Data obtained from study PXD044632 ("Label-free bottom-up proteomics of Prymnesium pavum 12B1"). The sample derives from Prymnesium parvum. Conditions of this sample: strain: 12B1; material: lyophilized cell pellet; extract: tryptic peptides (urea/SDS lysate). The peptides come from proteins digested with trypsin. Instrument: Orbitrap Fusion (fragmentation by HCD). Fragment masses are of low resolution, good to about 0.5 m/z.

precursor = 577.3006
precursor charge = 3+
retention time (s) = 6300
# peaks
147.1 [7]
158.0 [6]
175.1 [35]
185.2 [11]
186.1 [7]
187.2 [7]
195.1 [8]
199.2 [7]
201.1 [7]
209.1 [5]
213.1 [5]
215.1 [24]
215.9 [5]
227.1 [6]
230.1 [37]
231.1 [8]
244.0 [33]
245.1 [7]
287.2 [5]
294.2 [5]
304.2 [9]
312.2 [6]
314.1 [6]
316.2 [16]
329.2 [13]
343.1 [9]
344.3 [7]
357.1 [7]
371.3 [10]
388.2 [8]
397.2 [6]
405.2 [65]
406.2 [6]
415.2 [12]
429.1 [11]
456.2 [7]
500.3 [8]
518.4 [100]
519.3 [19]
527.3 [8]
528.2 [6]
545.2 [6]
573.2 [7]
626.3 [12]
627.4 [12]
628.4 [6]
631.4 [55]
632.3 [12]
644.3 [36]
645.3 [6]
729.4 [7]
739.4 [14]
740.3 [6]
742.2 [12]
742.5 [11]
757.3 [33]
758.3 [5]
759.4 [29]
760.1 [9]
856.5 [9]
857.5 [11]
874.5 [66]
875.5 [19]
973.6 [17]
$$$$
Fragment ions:
mz,ion
518.4,y4
874.5,y7
405.2,y3
631.4,y5
230.1,b2
644.3,b6
175.1,y1
757.3,b7
759.4,y6
519.3,y4 13C
875.5,y7 13C
973.6,y8
316.2,y5^2
739.4,b7-H2O
329.2,b3
627.4,b6-NH3
626.3,b6-H2O
632.3,y5 13C
857.5,y7-NH3
304.2,y2
856.5,b8
500.3,y4-H2O
388.2,y3-NH3
573.2,b5
645.3,b6 13C
406.2,y3 13C
312.2,b3-NH3
545.2,a5
628.4,b6-NH3 13C
213.1,b2-NH3
758.3,b7 13C
Best hit: TQVDEALVDQLITER
Estimated probability: 99%
Modified residues: none
Molecular formula: C73H124N20O28
Monoisotopic mass: 1728.8894 Da
Share of listed intensity explained: 70%
Bonds covered: 12 of 14
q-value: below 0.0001
Species: Prymnesium parvum
Neutral mass: 1728.880 Da